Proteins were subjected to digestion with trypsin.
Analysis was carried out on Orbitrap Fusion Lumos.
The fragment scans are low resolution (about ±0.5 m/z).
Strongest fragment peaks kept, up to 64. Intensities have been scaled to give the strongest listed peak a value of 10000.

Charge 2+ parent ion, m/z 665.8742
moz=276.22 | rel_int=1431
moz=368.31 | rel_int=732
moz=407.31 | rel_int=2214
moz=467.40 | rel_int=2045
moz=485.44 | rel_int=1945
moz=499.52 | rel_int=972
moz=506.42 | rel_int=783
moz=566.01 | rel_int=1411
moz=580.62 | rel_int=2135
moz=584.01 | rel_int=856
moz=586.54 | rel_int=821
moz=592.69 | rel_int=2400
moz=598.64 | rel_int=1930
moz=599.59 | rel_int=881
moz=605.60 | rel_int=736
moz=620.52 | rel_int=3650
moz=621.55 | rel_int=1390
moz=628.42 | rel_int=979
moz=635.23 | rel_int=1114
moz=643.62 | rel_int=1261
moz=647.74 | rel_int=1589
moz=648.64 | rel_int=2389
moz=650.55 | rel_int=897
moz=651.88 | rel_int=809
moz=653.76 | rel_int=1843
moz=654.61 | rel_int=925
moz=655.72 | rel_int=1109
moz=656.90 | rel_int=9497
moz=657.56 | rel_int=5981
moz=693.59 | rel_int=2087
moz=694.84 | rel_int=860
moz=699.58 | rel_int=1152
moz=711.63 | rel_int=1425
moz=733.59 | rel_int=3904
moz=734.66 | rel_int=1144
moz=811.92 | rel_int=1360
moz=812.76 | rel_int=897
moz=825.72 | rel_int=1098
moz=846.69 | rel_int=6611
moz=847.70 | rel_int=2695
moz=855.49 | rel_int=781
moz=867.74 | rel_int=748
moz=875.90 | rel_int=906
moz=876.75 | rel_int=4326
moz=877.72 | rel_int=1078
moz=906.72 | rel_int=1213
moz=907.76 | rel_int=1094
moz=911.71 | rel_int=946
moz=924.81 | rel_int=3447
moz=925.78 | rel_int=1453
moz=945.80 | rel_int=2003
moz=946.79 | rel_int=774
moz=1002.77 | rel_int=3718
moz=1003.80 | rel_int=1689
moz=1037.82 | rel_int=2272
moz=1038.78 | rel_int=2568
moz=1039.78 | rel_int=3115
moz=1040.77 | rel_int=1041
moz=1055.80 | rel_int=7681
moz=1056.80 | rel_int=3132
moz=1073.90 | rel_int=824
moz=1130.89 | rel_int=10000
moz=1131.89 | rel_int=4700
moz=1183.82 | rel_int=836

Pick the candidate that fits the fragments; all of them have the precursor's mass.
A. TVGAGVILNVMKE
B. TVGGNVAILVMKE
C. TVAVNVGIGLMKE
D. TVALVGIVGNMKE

A: TVGAGVILNVMKE. Counting the matched b and y ions gives 19 for A, 12 for B, 12 for C and 11 for D.

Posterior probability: 0.99
Interpreted peaks: 276.22 (y2) | 407.31 (y3) | 506.42 (y4) | 620.52 (y5) | 733.59 (y6) | 846.69 (y7) | 945.80 (y8) | 1002.77 (y9) | 1073.90 (y10) | 1130.89 (y11) | 566.01 (y11²⁺) | 485.44 (b6) | 598.64 (b7) | 711.63 (b8) | 825.72 (b9) | 924.81 (b10) | 1055.80 (b11) | 1183.82 (b12) | 592.69 (b12²⁺) | 368.31 (b5-H2O) | 467.40 (b6-H2O) | 580.62 (b7-H2O) | 693.59 (b8-H2O) | 906.72 (b10-H2O) | 1037.82 (b11-H2O) | 1038.78 (b11-NH3) | 656.90 (precursor-H2O²⁺) | 599.59 (b7 13C) | 621.55 (y5 13C) | 734.66 (y6 13C) | 847.70 (y7 13C) | 925.78 (b10 13C) | 946.79 (y8 13C) | 1003.80 (y9 13C) | 1056.80 (b11 13C) | 1131.89 (y11 13C)